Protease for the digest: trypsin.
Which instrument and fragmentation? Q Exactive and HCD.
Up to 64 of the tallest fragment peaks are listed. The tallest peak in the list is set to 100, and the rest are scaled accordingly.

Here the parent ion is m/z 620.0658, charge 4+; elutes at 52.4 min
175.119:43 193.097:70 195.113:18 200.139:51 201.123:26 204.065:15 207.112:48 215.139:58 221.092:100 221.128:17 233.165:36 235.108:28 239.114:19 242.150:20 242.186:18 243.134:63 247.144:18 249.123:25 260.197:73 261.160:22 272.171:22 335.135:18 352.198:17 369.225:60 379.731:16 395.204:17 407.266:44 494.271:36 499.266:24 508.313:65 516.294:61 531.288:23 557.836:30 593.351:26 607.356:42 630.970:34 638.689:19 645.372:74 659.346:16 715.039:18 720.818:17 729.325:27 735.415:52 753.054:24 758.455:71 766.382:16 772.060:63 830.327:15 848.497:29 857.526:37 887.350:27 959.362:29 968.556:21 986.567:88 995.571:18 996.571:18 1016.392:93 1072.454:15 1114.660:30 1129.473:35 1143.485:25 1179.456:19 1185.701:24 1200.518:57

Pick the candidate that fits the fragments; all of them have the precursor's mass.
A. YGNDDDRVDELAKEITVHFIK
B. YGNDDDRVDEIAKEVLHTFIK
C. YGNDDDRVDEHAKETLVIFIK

B, i.e. YGNDDDRVDEIAKEVLHTFIK.

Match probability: 99%
Fragment annotation: b2 (221.092), y8 (986.567), y5 (645.372), y2 (260.197), y6 (758.455), a2 (193.097), y4 (508.313), y20 3+ (772.060), y3 (407.266), y7 (857.526), y9 2+ (557.836), y9 (1114.660), y10 2+ (593.351), y19 3+ (753.054), int(LHTF) (499.266), y10 (1185.701), y8-H2O (968.556), b10 (1179.456), y2-H2O (242.186), b3 (335.135), y18 3+ (715.039), int(LHT) (352.198), y6 2+ (379.731)
Apparently also in the isolation window: ELFLQIVYGR/2 at m/z 619.35, with y1 (175.119), b2 (243.134), y3 (395.204), y4 (494.271), y5 (607.356), y6 (735.415), y7 (848.497), y8 (995.571)